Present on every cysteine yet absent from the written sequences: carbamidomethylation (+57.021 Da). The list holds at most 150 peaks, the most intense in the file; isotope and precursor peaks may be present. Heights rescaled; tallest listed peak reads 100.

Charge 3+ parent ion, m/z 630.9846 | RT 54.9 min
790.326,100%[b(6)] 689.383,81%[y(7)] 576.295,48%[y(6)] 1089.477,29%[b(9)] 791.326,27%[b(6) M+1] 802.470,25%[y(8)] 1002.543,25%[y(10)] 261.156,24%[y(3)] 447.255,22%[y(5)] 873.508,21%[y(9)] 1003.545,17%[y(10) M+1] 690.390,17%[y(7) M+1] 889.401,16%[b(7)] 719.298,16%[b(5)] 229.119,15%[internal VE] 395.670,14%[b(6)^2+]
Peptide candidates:
1. RWDTCAVEAILESVGGK	99%
PTMs: only the fixed ones
Formula: C81H131N23O27S
Intensity explained: 100%
Backbone bonds with an ion: 9 of 16
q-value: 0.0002
Residues the ladder does not order: R1-C5, S13-V14, G15-K17

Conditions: Conditions of this sample: material: salivary glands (mature females); extract: soluble protein, trypsin digest. Digestion protease: trypsin. Source instrument: Q Exactive Plus.